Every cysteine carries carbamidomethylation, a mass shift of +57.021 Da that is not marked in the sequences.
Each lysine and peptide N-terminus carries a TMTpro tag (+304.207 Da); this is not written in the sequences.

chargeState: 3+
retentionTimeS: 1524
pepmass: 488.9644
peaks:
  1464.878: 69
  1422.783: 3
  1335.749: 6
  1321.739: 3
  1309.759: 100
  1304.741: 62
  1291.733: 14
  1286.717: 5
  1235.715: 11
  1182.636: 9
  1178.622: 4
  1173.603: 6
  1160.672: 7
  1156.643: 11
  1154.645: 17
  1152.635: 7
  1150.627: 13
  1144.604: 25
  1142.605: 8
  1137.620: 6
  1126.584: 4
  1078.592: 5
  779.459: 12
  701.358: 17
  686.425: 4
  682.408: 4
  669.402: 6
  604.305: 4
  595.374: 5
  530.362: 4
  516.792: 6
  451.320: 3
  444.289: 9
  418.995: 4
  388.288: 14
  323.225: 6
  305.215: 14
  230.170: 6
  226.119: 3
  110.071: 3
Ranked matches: {"RPQPSGSK": "90%"}
PTMs: only the fixed ones; Formula: C51[13C]14H111N15[15N]4O18; Theoretical neutral mass: 1463.8706 Da; Mass error: +0.6 ppm; Bond coverage: 4 of 7; Protein: Lon protease homolog, mitochondrial (Lonp1, Q924S5); Location: 776-783; Taxon: Rattus norvegicus; Residues whose order the peaks leave open: R1-Q3, G6-S7
Matched peaks: [(451.320, "y(1)"), (595.374, "y(3)"), (682.408, "y(4)"), (779.459, "y(5)"), (686.425, "b(3)"), (669.402, "b(3)-NH3"), (1464.878, "prec"), (305.215, "intact tag")]

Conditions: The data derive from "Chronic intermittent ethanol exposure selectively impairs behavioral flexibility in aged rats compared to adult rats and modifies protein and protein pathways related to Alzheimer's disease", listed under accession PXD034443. The sample derives from Rattus norvegicus. Experimental condition: material: hippocampus; time: young adult (8 weeks old at start); tmt mix: ethanol gavage and water gavage rats; fraction: 8. Proteolysis: trypsin. The instrument in this experiment was Q Exactive HF.